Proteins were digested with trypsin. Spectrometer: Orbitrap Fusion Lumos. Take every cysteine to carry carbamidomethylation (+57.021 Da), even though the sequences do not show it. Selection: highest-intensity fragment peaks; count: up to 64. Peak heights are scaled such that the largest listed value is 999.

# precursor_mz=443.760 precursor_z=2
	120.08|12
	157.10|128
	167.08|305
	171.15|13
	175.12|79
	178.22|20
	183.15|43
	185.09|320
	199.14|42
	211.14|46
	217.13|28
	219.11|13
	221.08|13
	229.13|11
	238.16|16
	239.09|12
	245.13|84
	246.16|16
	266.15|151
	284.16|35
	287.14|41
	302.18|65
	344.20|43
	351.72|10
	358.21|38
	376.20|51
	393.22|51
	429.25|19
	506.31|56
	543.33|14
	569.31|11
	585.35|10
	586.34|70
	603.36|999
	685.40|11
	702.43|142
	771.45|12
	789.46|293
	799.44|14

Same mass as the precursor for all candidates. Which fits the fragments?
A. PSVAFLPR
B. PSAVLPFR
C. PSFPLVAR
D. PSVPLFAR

Candidate D: PSVPLFAR.

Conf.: 99%
Interpreted peaks: 603.36 y5, 185.09 b2, 167.08 b2-H2O, 789.46 y7, 266.15 b3-H2O, 702.43 y6, 157.10 a2, 175.12 y1, 586.34 y5-NH3, 302.18 y5 2+, 506.31 y4, 376.20 y3-NH3, 393.22 y3, 211.14 internal PL, 183.15 internal PL-CO, 358.21 internal PLF, 284.16 b3, 429.25 internal PLFA, 246.16 y2, 219.11 internal FA, 771.45 y7-H2O, 120.08 imm F, 685.40 y6-NH3, 229.13 y2-NH3, 351.72 y6 2+